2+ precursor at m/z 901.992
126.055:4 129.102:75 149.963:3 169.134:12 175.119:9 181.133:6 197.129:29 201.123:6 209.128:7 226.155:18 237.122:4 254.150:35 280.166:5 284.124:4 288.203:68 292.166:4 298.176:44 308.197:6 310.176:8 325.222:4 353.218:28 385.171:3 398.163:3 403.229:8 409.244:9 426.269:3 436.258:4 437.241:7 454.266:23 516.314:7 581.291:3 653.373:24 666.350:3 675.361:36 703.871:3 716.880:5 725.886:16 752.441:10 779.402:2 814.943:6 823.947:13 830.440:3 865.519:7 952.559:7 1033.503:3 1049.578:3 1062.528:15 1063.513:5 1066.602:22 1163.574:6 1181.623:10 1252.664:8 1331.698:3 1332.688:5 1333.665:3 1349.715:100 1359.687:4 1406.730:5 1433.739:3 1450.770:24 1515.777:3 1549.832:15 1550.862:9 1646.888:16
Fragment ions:
mz,ion
175.119,y1
288.203,y2
403.229,y3
516.314,y4
653.373,y5
752.441,y6
865.519,y7
952.559,y8
1066.602,y9
1181.623,y10
1252.664,y11
1349.715,y12
675.361,y12^2
1450.770,y13
725.886,y13^2
1549.832,y14
1646.888,y15
823.947,y15^2
254.150,b2
353.218,b3
454.266,b4
1515.777,b14
814.943,b15^2
1049.578,y9-17
1331.698,y12-18
1332.688,y12-17
666.350,y12-18^2
1433.739,y13-17
716.880,y13-18^2
436.258,b4-18
129.102,a1
226.155,a2
325.222,a3
426.269,a4
169.134,internal PV-28
197.129,internal PV
201.123,internal VT
280.166,internal PVT-18
284.124,internal PAD
298.176,internal PVT
385.171,internal TPAD
581.291,internal PVTPAD
Rank 1: [Carbamidomethyl]-VPVTPADNSLVHLDLR
Conf.: highly likely, 85%
Formula: C79H131N23O25; Monoisotopic mass: 1801.9686 Da; Matched intensity: 86%; Bonds covered: 15 of 15; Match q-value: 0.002; Order taken from the database: none

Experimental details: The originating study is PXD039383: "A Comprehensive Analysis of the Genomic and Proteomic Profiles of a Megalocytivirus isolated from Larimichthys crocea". Organism(s): Megalocytivirus sp. Sample conditions: strain: FD201807; material: purified virions; genome: OQ475017. Protease used: trypsin. Acquired on Q Exactive HF with HCD.